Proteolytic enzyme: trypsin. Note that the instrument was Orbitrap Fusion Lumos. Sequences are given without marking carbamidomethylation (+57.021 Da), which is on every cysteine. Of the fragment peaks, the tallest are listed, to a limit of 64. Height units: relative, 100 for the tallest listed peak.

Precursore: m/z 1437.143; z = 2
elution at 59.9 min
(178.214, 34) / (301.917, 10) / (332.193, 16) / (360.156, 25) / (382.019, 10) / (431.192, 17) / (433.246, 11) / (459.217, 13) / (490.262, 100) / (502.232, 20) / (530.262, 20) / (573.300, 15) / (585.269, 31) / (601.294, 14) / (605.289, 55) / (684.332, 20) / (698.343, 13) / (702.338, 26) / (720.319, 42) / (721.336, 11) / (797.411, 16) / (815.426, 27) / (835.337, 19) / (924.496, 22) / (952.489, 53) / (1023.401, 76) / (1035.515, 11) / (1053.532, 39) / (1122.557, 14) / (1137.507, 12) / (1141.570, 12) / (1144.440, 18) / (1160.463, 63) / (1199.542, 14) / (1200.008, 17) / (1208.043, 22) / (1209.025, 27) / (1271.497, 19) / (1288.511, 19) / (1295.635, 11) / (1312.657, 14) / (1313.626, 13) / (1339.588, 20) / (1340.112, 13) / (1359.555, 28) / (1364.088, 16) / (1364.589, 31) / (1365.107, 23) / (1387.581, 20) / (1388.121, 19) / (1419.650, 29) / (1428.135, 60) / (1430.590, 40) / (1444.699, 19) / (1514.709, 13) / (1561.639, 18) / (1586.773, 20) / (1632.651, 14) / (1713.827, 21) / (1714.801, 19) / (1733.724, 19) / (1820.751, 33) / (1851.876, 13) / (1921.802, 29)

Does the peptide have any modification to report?
Modifications to report: none.

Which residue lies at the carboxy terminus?
Lysine, symbol K.

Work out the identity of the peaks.
y3 +GQK 332.193; y4 +T 433.246; y5 +G 490.262; y6 +D 605.289; y7 +D 720.319; y8 +D 835.337; y10 +GM 1023.401; y11 +H 1160.463; y12 +Q 1288.511; y13 +A 1359.555; y14 +A 1430.590; y15 +M 1561.639; y16 +A 1632.651; y17 +T 1733.724; y18 +S 1820.751; y19 +T 1921.802; y24 2+ 1208.043; b4 459.217; b5 +A 530.262; b6 +A 601.294; b7 +T 702.338; b8 +L 815.426; b9 +H 952.489; b10 +T 1053.532; b13 +STA 1312.657; b15 +MA 1514.709; b17 +AQ 1713.827; b27 2+ 1364.088; y12-NH3 1271.497; y24-NH3 2+ 1199.542; b7-H2O 684.332; b8-H2O 797.411; b10-H2O 1035.515; b11-H2O 1122.557; a6 573.300; a9 924.496; prec-H2O 2+ 1428.135; internal PFD 360.156; internal PFDA 431.192; internal PFDAA 502.232; b27 2+ M+1 1364.589

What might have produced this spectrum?
VPFDAATLHTSTAMAAQHGMDDDGTGQK, probability 99%

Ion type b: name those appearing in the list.
b4, b5, b6, b7, b8, b9, b10, b13, b15, b17 and b27.

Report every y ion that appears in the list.
y3, y4, y5, y6, y7, y8, y10, y11, y12, y13, y14, y15, y16, y17, y18, y19 and y24.

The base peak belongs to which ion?
You are looking at y5 at m/z 490.262, which corresponds to the last 5 residues (GTGQK), charge 1+.

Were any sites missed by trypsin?
No.